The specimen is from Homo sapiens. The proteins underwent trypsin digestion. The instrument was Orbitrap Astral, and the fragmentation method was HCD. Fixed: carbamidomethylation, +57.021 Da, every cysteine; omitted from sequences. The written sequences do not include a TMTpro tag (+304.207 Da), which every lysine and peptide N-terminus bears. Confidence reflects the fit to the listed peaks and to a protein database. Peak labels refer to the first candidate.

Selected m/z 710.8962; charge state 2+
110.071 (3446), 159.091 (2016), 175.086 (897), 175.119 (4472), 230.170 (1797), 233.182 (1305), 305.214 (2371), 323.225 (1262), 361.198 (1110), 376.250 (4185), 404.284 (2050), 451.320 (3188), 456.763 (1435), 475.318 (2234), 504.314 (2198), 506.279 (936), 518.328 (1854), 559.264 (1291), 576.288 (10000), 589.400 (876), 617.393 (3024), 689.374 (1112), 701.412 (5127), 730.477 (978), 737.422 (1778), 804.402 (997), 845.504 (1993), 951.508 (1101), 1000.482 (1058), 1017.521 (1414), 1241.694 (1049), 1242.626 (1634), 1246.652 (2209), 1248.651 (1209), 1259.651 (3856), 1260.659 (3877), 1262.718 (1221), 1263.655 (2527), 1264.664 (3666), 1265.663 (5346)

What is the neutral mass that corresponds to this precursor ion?
From (m/z − 1.00728) × 2 we get 1419.778 Da.

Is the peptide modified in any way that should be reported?
Modifications to report: none.

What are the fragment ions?
m/z 576.29: y4
m/z 175.12: y1
m/z 617.39: b3
m/z 305.21: cleaved tag
m/z 404.28: b1
m/z 159.09: W immonium
m/z 845.50: b5
m/z 518.33: b2
m/z 559.26: y4-NH3
m/z 361.20: y2
m/z 1000.48: y8-NH3
m/z 804.40: y6
m/z 730.48: b4
m/z 589.40: a3

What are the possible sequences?
VNVIDNTWR (firm)